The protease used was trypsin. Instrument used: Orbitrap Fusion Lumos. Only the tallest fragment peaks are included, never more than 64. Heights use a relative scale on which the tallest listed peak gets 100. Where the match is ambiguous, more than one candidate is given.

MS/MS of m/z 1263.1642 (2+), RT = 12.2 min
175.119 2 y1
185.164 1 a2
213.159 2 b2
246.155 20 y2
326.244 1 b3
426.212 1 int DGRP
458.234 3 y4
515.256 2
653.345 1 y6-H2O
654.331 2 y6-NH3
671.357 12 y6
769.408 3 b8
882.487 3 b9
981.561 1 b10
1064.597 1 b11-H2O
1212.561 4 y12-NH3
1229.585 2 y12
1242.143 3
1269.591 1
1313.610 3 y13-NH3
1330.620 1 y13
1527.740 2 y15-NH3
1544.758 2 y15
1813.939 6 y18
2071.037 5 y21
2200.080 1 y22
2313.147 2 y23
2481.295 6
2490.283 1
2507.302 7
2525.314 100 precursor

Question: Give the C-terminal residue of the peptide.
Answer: R, that is, arginine.

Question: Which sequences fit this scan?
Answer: VLLEAGEGLVTITPTTGSDGRPDAR (confident)

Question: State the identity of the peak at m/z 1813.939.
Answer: Peak m/z 1813.939 -> y18: the last 18 residues (GLVTITPTTGSDGRPDAR), charge 1+.